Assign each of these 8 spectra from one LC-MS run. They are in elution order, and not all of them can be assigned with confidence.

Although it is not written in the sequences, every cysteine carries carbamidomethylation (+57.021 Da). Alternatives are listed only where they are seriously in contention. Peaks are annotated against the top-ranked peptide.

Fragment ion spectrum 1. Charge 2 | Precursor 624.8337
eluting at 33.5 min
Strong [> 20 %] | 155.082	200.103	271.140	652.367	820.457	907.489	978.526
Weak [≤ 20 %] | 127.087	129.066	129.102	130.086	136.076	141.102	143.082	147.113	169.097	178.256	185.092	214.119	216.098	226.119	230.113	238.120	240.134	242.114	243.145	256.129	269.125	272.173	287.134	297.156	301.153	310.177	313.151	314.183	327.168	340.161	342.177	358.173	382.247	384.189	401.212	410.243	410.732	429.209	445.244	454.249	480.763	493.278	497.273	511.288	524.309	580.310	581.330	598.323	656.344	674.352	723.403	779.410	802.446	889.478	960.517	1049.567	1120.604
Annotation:
147.113,y1 +K
310.177,y2 +Y
524.309,y4 +LT
581.330,y5 +G
652.367,y6 +A
723.403,y7 +A
820.457,y8 +P
410.732,y8 2+
907.489,y9 +S
454.249,y9 2+
978.526,y10 +A
1049.567,y11 +A
1120.604,y12 +A
129.066,b2 +GA
200.103,b3 +A
271.140,b4 +A
342.177,b5 +A
429.209,b6 +S
129.102,y1-H2O
130.086,y1-NH3
802.446,y8-H2O
889.478,y9-H2O
445.244,y9-H2O 2+
960.517,y10-H2O
480.763,y10-H2O 2+
243.145,a4
314.183,a5
401.212,a6
141.102,PA-CO internal
143.082,AA internal
169.097,PA internal
185.092,SP internal
214.119,AAA internal
230.113,AAS internal
238.120,ASP-H2O internal
240.134,PAA internal
256.129,ASP internal
297.156,PAAG internal
301.153,AAAS internal
327.168,AASP internal
410.243,PAAGL internal
511.288,PAAGLT internal
136.076,imm. Y
Best hit: GAAAASPAAGLTYK
Conf.: confident
Share of listed intensity explained: 80%
Bond coverage: 11 of 13
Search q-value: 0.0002
Observed mass: 1247.653 Da

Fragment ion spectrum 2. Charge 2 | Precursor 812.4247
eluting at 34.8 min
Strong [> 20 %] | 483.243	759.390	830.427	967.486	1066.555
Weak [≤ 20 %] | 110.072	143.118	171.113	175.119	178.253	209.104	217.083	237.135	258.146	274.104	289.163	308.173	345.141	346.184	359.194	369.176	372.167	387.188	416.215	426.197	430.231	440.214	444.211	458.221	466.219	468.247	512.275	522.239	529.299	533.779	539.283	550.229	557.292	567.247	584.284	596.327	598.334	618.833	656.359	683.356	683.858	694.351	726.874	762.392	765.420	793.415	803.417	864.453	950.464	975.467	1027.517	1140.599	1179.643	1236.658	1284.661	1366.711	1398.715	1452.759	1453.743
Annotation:
175.119,y1 +R
289.163,y3 +GG
346.184,y4 +G
483.243,y5 +H
596.327,y6 +I
759.390,y7 +Y
830.427,y8 +A
967.486,y9 +H
1066.555,y10 +V
533.779,y10 2+
1179.643,y11 +L
1236.658,y12 +G
618.833,y12 2+
683.356,y13 2+ +E
726.874,y14 2+ +S
762.392,y15 2+ +A
171.113,b2 +VA
258.146,b3 +S
387.188,b4 +E
444.211,b5 +G
557.292,b6 +L
656.359,b7 +V
793.415,b8 +H
864.453,b9 +A
1027.517,b10 +Y
1140.599,b11 +I
466.219,y5-NH3
950.464,y9-NH3
369.176,b4-H2O
426.197,b5-H2O
539.283,b6-H2O
143.118,a2
359.194,a4
416.215,a5
529.299,a6
803.417,prec-NH3 2+
209.104,HA internal
217.083,SE internal
237.135,VH internal
274.104,SEG internal
308.173,VHA internal
345.141,ASEG internal
372.167,HAY internal
110.072,imm. H
683.858,y13 2+ isotope
Best hit: VASEGLVHAYIHGGGR at M+1
Conf.: confident
Share of listed intensity explained: 84%
Bond coverage: 14 of 15
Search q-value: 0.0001
From protein: Elongation factor Ts (tsf, Q2RJP2)
Residues: 54-69
Observed mass: 1622.835 Da (M+1 peak)

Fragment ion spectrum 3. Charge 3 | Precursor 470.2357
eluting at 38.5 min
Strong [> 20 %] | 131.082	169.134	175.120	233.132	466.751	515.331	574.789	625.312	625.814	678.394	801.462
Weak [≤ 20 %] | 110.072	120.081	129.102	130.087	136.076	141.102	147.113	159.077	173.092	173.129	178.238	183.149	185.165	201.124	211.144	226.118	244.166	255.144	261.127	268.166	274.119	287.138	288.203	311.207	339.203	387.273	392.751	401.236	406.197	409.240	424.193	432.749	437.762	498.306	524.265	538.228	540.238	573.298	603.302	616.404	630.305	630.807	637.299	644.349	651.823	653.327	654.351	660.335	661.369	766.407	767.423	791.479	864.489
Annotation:
175.120,y1 +R
288.203,y2 +L
661.369,y5 +PEF
409.240,y6 2+ +R
466.751,y7 2+ +D
524.265,y8 2+ +D
574.789,y9 2+ +T
625.312,y10 2+ +T
159.077,b2 +SA
651.823,y11-H2O 2+
131.082,a2
120.081,imm. F
625.814,y10 2+ isotope
Best hit: SATTDDRPEFLR at M+1
Conf.: confident
Share of listed intensity explained: 32%
Bond coverage: 8 of 11
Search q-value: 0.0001
From protein: Recombinase family protein (MOOR_16770, A0A1J5JGT5)
Residues: 47-58
Observed mass: 1407.685 Da (M+1 peak)

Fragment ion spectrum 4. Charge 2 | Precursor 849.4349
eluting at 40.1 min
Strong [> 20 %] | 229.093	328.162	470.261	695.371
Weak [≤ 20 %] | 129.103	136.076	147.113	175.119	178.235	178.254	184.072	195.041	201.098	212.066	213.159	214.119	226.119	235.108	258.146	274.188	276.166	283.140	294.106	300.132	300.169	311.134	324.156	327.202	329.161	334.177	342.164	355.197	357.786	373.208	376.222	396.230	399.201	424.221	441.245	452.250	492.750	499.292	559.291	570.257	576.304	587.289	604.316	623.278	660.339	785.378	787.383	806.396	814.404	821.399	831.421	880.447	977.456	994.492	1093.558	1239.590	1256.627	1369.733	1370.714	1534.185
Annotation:
147.113,y1 +K
373.208,y3 +PE
470.261,y4 +P
695.371,y6 +PQ
880.447,y8 +GQ
994.492,y9 +N
1093.558,y10 +V
1256.627,y11 +Y
1369.733,y12 +L
229.093,b2 +NN
328.162,b3 +V
441.245,b4 +L
604.316,b5 +Y
129.103,y1-H2O
258.146,y2-H2O
355.197,y3-H2O
452.250,y4-H2O
806.396,y7-NH3
977.456,y9-NH3
1239.590,y11-NH3
212.066,b2-NH3
311.134,b3-NH3
424.221,b4-NH3
587.289,b5-NH3
201.098,a2
300.169,a3
213.159,VL internal
214.119,NV internal
226.119,QP internal
283.140,GQP internal
300.132,NGQ internal
324.156,PPE internal
327.202,NVL internal
376.222,VLY internal
399.201,VNGQ internal
136.076,imm. Y
Best hit: NNVLYVNGQPQPPEK at M+1
Conf.: confident
Share of listed intensity explained: 76%
Bond coverage: 10 of 14
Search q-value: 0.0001
Observed mass: 1696.855 Da (M+1 peak)

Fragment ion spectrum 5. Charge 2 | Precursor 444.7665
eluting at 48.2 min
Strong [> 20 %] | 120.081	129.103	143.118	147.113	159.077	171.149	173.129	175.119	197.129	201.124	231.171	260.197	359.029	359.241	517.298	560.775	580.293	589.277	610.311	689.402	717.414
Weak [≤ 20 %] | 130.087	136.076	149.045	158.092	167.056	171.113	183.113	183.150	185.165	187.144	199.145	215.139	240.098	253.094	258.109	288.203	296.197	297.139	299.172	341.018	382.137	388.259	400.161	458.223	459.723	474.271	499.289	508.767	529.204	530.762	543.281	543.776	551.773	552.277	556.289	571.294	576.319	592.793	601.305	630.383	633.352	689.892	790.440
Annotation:
147.113,y1 +K
260.197,y2 +L
388.259,y3 +Q
517.298,y4 +E
630.383,y5 +L
717.414,y6 +S
171.113,b2 +GL
129.103,y1-H2O
130.087,y1-NH3
499.289,y4-H2O
143.118,a2
458.223,SLEQ internal
Best hit: GLSLEQLK at M+1
Conf.: confident
Share of listed intensity explained: 27%
Bond coverage: 6 of 7
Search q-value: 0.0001
Observed mass: 887.518 Da (M+1 peak)

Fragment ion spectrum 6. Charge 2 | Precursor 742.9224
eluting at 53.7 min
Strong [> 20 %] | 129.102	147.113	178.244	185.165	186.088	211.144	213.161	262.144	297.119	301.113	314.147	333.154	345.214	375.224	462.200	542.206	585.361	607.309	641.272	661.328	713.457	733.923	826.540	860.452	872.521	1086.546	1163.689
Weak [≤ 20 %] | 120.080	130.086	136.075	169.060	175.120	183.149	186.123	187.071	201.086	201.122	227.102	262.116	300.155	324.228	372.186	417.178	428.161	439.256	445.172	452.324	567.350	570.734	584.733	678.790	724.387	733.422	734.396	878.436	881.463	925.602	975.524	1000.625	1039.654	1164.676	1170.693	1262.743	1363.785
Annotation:
147.113,y1 +K
375.224,y3 +ID
585.361,y5 +PL
713.457,y6 +K
826.540,y7 +L
925.602,y8 +V
1039.654,y9 +N
1170.693,y10 +M
186.088,b2 +QG
314.147,b3 +Q
129.102,y1-H2O
130.086,y1-NH3
567.350,y5-H2O
169.060,b2-NH3
297.119,b3-NH3
428.161,b4-NH3
542.206,b5-NH3
641.272,b6-NH3
881.463,b8-H2O
324.228,PLI internal
439.256,PLID internal
452.324,LKPL internal
Best hit: QGQMNVLKPLIDK at M+1
Conf.: confident
Share of listed intensity explained: 38%
Bond coverage: 9 of 12
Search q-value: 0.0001
From protein: D-xylose-binding periplasmic protein (Moth_2022, Q2RGX1)
Residues: 189-201
Observed mass: 1483.830 Da (M+1 peak)

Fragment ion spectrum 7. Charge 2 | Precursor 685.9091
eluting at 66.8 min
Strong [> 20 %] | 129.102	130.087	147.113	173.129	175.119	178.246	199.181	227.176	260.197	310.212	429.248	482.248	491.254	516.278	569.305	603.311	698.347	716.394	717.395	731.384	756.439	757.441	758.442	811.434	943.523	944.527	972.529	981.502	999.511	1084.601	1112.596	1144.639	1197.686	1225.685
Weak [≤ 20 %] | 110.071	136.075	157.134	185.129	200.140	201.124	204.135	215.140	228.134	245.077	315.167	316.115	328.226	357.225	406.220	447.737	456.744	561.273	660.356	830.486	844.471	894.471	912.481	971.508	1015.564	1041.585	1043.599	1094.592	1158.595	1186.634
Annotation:
147.113,y1 +K
204.135,y2 +G
429.248,y5 +PGA
516.278,y6 +S
603.311,y7 +S
716.394,y8 +I
943.523,y10 +NL
227.176,b2 +IL
328.226,b3 +T
129.102,y1-H2O
130.087,y1-NH3
315.167,y4-NH3
310.212,b3-H2O
199.181,a2
717.395,y8 isotope
944.527,y10 isotope
Best hit: ILTVNLISSPGAGK at M+1
Conf.: possible
Other possibilities: LLTVNLISSPGAGK at M+1 - possible
Observed mass: 1369.804 Da (M+1 peak)

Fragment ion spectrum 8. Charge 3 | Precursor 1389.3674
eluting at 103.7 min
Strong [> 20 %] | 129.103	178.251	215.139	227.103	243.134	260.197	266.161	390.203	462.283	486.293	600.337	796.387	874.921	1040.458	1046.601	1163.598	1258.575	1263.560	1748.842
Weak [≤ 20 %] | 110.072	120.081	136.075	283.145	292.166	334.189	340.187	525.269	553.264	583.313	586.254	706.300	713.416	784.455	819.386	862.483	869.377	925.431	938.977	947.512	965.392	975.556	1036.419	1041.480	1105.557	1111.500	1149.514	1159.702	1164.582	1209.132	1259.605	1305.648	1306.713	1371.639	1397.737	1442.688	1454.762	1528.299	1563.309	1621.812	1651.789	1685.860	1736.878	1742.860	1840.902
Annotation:
260.197,y2 +IK
486.293,y4 +PE
600.337,y5 +N
713.416,y6 +L
784.455,y7 +A
947.512,y8 +Y
1163.598,y10 +SE
1651.789,y14
1748.842,y15 +P
874.921,y15 2+
938.977,y16 2+ +K
1105.557,y19 2+ +PVH
1305.648,y23 2+
1397.737,y25 2+ +AL
1563.309,y28 2+ +AFI
1742.860,y31 2+ +DED
243.134,b2 +IE
390.203,b3 +F
553.264,b4 +Y
796.387,b6 +KD
925.431,b7 +E
1040.458,b8 +D
1111.500,b9 +A
1258.575,b10 +F
1371.639,b11 +I
1442.688,b12 +A
1209.132,b21 2+
129.103,y1-H2O
583.313,y5-NH3
215.139,a2
525.269,a4
227.103,PE internal
266.161,HK internal
292.166,YK internal
334.189,PVH internal
340.187,PEI internal
462.283,PVHK internal
586.254,PPFED internal
110.072,imm. H
120.081,imm. F
136.075,imm. Y
Best hit: IEFYKDEDAFIALGETLPVHKPPFEDSEYALNPEIK at M+1
Conf.: confident
Share of listed intensity explained: 75%
Bond coverage: 23 of 35
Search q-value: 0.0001
Observed mass: 4165.080 Da (M+1 peak)

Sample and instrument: Sample organism: Moorella thermoacetica ATCC 39073. Proteomics of the Moorella thermoacetica-CdS photosynthetic biohybrid system, aiming to clarify electron transport, CO2 fixation and energy production. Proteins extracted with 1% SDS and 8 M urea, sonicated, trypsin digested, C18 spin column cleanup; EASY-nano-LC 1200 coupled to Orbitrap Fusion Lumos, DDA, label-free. Experimental condition: strain: ATCC 39073. Protease: trypsin. Acquired on Orbitrap Fusion Lumos with HCD.